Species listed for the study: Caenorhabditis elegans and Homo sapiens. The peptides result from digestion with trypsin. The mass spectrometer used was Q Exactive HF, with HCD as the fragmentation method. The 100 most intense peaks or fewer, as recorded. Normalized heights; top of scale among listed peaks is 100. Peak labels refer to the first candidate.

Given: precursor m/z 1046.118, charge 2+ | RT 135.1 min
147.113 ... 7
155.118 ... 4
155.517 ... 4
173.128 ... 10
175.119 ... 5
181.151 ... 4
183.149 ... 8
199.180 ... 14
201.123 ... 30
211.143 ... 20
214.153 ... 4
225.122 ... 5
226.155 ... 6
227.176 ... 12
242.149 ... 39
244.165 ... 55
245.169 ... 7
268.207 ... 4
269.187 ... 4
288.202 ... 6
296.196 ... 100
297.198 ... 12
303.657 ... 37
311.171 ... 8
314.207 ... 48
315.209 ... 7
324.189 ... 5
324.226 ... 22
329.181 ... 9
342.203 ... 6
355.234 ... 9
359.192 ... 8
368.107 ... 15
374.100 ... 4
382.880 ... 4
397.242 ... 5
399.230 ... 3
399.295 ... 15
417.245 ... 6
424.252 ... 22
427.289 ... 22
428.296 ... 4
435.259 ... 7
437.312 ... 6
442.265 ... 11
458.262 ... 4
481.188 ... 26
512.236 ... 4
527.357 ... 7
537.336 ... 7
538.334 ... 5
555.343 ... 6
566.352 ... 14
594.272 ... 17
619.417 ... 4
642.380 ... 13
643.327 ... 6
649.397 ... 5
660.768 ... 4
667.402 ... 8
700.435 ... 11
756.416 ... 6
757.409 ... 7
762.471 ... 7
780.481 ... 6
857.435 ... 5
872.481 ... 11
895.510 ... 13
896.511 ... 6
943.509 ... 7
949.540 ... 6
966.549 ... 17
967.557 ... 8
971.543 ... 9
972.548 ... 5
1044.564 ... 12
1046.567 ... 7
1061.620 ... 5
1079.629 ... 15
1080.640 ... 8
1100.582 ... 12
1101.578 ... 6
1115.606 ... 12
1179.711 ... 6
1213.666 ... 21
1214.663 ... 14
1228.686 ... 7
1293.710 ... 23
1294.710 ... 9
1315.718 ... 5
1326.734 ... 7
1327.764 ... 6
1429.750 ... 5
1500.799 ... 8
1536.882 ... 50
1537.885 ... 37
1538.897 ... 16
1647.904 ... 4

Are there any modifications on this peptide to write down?
No, none.

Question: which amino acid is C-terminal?
Residue: lysine (K).

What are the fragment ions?
147.113 y1 +K | 244.165 y2 +P | 359.192 y3 +D | 458.262 y4 +V | 642.380 y6 +AL | 757.409 y7 +D | 971.543 y9 +TL | 1100.582 y10 +E | 1213.666 y11 +L | 1326.734 y12 +I | 1536.882 y14 +PL | 201.123 b2 +LS | 314.207 b3 +I | 427.289 b4 +L | 555.343 b5 +Q | 226.155 y2-H2O | 1647.904 y15-NH3 | 296.196 b3-H2O | 537.336 b5-H2O | 173.128 a2 | 399.295 a4 | 527.357 a5 | 183.149 PL-CO internal | 199.180 IL-CO internal | 211.143 PL internal | 214.153 LQ-CO internal | 227.176 IL internal | 242.149 LQ internal | 324.226 PLI internal | 355.234 ILQ internal | 437.312 PLIL internal | 442.265 SILQ internal | 566.352 PLILE internal | 667.402 PLILET internal | 245.169 y2 13C | 297.198 b3-H2O 13C | 315.209 b3 13C | 428.296 b4 13C | 972.548 y9 13C | 1101.578 y10 13C | 1214.663 y11 13C | 1537.885 y14 13C | 1538.897 y14 13C2

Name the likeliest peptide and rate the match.
LSILQPLILETLDALVDPK
Certainty: 99%